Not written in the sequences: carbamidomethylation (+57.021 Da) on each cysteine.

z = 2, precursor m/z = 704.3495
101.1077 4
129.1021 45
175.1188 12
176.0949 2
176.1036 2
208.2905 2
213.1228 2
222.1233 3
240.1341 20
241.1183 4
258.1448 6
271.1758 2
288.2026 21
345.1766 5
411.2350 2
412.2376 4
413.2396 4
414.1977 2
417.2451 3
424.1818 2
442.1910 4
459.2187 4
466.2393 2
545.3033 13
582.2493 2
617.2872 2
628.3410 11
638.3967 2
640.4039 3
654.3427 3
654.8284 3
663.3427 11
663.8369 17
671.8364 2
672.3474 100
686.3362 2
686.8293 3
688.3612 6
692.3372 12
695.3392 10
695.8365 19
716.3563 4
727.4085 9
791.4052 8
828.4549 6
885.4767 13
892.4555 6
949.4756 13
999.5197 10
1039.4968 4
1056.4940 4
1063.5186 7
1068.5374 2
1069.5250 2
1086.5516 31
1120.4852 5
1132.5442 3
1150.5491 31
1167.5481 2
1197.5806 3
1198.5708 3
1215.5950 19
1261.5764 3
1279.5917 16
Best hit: KESNGTVM[+15.9949]GAELR
Assignment confidence: secure, 99%
Mass error: +1.5 ppm
Explained intensity: 77%
Backbone bonds with an ion: 11 of 12
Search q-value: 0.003
Organism: Homo sapiens
Precursor neutral mass: 1406.684 Da
Termini: one end was not made by the enzyme
Order taken from the database: G9-A10
Peak labels:
- 101.1077: a1
- 175.1188: y1
- 240.1341: b2-H2O
- 241.1183: b2-NH3
- 258.1448: b2
- 271.1758: y2-NH3
- 288.2026: y2
- 345.1766: b3
- 417.2451: y3
- 442.1910: b4-NH3
- 459.2187: b4
- 466.2393: y9-H2O++
- 545.3033: y5
- 617.2872: b6
- 628.3410: y6-CH4SO
- 672.3474: prec-CH4SO++
- 688.3612: a7
- 692.3372: y6
- 695.3392: prec-H2O++
- 695.8365: prec-NH3++
- 716.3563: b7
- 727.4085: y7-CH4SO
- 791.4052: y7
- 828.4549: y8-CH4SO
- 885.4767: y9-CH4SO
- 892.4555: y8
- 949.4756: y9
- 999.5197: y10-CH4SO
- 1056.4940: b11-CH4SO
- 1063.5186: y10
- 1086.5516: y11-CH4SO
- 1120.4852: b11
- 1132.5442: y11-H2O
- 1150.5491: y11
- 1215.5950: y12-CH4SO
- 1261.5764: y12-H2O
- 1279.5917: y12

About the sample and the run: Origin (species): Homo sapiens. The digesting enzyme was trypsin. Instrument = Q Exactive; fragmentation = HCD.